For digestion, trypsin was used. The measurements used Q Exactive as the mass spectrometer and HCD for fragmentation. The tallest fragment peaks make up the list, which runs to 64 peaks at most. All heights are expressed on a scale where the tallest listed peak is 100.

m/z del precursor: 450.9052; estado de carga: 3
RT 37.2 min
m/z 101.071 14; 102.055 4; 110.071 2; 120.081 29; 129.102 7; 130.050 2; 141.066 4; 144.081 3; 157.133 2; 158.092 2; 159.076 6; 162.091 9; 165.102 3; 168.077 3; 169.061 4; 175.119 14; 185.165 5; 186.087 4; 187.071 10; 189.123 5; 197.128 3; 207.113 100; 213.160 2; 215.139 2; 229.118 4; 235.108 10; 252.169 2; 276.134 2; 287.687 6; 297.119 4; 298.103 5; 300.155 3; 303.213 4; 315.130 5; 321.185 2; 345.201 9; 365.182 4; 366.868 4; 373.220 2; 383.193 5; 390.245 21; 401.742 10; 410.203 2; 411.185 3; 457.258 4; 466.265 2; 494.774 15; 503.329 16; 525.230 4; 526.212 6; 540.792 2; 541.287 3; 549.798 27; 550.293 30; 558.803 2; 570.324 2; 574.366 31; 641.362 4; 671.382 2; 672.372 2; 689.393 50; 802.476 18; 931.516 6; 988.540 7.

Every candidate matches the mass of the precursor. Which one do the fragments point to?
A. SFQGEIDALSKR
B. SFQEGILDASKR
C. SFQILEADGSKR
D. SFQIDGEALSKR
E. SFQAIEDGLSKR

A. b and y ions matched in the spectrum: 17 for A, 11 for B, 7 for C, 11 for D and 9 for E.

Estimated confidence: 99%
Identified fragments: 175.119 -> y1 | 303.213 -> y2 | 390.245 -> y3 | 503.329 -> y4 | 252.169 -> y4^2 | 574.366 -> y5 | 287.687 -> y5^2 | 689.393 -> y6 | 345.201 -> y6^2 | 802.476 -> y7 | 401.742 -> y7^2 | 931.516 -> y8 | 466.265 -> y8^2 | 988.540 -> y9 | 494.774 -> y9^2 | 558.803 -> y10^2 | 235.108 -> b2 | 158.092 -> y1-NH3 | 373.220 -> y3-NH3 | 671.382 -> y6-H2O | 672.372 -> y6-NH3 | 457.258 -> y8-H2O^2 | 549.798 -> y10-H2O^2 | 550.293 -> y10-NH3^2 | 207.113 -> a2 | 159.076 -> GE-CO internal | 169.061 -> GE-H2O internal | 186.087 -> QG internal | 187.071 -> GE internal | 229.118 -> ID internal | 276.134 -> FQ internal | 297.119 -> QGE-H2O internal | 300.155 -> GEI internal | 315.130 -> QGE internal | 101.071 -> immonium Q | 102.055 -> immonium E | 120.081 -> immonium F